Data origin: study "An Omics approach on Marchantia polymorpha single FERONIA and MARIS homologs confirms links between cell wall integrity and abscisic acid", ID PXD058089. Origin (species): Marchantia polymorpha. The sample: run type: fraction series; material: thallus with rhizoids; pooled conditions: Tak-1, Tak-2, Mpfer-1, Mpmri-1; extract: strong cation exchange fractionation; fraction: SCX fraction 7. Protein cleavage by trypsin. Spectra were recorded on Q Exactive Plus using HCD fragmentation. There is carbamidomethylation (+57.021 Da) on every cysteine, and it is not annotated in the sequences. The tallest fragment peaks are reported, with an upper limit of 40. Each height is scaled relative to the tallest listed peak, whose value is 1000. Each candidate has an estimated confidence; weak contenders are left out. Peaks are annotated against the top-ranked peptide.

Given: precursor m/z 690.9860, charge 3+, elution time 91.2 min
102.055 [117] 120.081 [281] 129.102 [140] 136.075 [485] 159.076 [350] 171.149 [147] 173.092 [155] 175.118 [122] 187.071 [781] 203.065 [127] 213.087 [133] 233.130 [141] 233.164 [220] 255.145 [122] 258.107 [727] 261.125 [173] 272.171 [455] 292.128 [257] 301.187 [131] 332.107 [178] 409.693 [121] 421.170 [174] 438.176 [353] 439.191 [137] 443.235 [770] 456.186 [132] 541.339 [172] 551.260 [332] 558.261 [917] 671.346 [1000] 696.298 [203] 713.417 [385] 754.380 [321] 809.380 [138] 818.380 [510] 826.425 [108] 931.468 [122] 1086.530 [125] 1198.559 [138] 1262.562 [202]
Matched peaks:
| m/z | ion |
|---|---|
| 175.118 | y(1) +R |
| 272.171 | y(2) +P |
| 443.235 | y(4) +GN |
| 558.261 | y(5) +D |
| 671.346 | y(6) +L |
| 818.380 | y(7) +M[Oxidation] |
| 409.693 | y(7)(2+) |
| 931.468 | y(8) +L |
| 1262.562 | y(11) +SDE |
| 187.071 | b(2) +DA |
| 258.107 | b(3) +A |
| 421.170 | b(4) +Y |
| 696.298 | b(6) +QF |
| 809.380 | b(7) +I |
| 255.145 | y(2)-17 |
| 754.380 | y(7)-64 |
| 1198.559 | y(11)-64 |
| 159.076 | a(2) |
| 203.065 | int SD |
| 233.130 | int LM[Oxidation]-28 |
| 261.125 | int LM[Oxidation] |
| 292.128 | int YQ |
| 332.107 | int SDE |
| 102.055 | immonium E |
| 120.081 | immonium F |
| 136.075 | immonium Y |
Candidate peptides:
- DAAYQFISDELM[Oxidation]LDGNPR: very strong, 99%
Modifications: oxidation on M12
Theoretical neutral mass: 2069.9364 Da
Error: -0.1 ppm
Share of listed intensity explained: 77%
Precursor neutral mass: 2069.936 Da
Order not fixed by the main ion series: D1-A2, Q5-F6, S8-E10, G15-N16